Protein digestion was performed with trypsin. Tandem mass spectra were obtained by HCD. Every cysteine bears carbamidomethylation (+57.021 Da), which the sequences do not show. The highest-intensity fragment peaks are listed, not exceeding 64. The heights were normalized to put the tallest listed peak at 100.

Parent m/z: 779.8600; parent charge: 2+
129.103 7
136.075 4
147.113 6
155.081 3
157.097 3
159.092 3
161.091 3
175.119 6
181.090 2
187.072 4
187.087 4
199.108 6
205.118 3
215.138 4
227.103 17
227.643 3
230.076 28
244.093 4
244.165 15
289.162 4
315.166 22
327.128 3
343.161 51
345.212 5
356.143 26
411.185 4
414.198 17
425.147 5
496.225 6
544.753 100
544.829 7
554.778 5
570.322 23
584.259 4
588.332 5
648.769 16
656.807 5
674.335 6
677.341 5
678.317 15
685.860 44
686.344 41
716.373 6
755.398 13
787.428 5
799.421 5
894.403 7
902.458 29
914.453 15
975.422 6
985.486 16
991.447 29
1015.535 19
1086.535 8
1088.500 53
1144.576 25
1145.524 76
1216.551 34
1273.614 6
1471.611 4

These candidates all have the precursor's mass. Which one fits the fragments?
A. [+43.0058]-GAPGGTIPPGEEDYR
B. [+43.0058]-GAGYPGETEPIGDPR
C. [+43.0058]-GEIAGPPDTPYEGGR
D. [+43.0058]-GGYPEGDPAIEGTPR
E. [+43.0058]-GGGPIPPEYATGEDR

It is C, [+43.0058]-GEIAGPPDTPYEGGR.

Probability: 99%
Peak assignments: 175.119: y(1), 289.162: y(3), 678.317: y(6), 894.403: y(8), 991.447: y(9), 496.225: y(9)²⁺, 1088.500: y(10), 544.753: y(10)²⁺, 1145.524: y(11), 1216.551: y(12), 230.076: b(2), 343.161: b(3), 414.198: b(4), 656.807: y(13)-NH3²⁺, 315.166: a(3), 155.081: int. GP, 187.072: int. EG, 199.108: int. TP, 244.093: int. EGG, 411.185: int. PPDT, 136.075: imm(Y)